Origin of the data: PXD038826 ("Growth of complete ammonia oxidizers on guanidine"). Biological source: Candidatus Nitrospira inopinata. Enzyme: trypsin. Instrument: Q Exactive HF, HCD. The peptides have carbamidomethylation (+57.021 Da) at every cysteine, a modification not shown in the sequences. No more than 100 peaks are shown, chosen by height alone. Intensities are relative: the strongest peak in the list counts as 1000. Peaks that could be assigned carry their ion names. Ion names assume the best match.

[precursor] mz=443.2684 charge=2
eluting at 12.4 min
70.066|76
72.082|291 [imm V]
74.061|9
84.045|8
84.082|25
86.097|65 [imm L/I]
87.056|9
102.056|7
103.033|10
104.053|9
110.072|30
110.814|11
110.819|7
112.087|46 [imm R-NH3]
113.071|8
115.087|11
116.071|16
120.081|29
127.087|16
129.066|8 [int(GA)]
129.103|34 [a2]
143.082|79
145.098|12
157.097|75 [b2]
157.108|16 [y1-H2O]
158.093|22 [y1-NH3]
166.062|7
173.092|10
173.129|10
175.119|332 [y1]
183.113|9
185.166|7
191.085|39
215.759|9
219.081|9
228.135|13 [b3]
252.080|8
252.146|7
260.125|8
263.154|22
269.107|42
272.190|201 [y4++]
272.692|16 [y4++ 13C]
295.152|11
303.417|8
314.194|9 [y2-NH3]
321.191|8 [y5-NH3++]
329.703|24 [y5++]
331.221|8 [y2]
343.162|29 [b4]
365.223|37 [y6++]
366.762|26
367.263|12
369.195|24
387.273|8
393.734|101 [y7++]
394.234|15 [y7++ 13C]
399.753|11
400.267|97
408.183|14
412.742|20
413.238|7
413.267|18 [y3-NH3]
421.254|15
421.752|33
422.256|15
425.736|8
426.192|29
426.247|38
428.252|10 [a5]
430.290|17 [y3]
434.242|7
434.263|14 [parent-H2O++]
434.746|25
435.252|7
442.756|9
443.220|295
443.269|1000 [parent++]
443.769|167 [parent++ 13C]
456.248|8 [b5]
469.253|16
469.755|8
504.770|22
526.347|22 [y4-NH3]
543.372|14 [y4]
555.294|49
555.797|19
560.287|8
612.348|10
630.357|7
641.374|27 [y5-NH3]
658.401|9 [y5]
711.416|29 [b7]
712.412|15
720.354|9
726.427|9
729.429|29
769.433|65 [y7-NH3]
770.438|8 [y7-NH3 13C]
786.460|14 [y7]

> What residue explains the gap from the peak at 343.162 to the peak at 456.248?
The gap amounts to 113.086; the matching residue is leucine or isoleucine (L/I) at residue mass 113.084.

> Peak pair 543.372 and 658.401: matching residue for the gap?
Here the gap is 115.029, a match for aspartate (D) with its residue mass of 115.027.

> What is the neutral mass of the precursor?
By the relation M = (m/z − 1.00728) × 2, M is 884.522 Da.

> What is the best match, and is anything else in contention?
VGADIVRR [very strong]

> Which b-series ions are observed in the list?
b2, b3, b4, b5 and b7.

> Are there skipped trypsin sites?
1 missed, following R7.

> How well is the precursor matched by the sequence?
That is an error of +3.4 ppm, since the calculated m/z is 443.2669.

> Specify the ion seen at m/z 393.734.
At m/z 393.734 the ion is y7++, which denotes the last 7 residues (GADIVRR), charge 2+.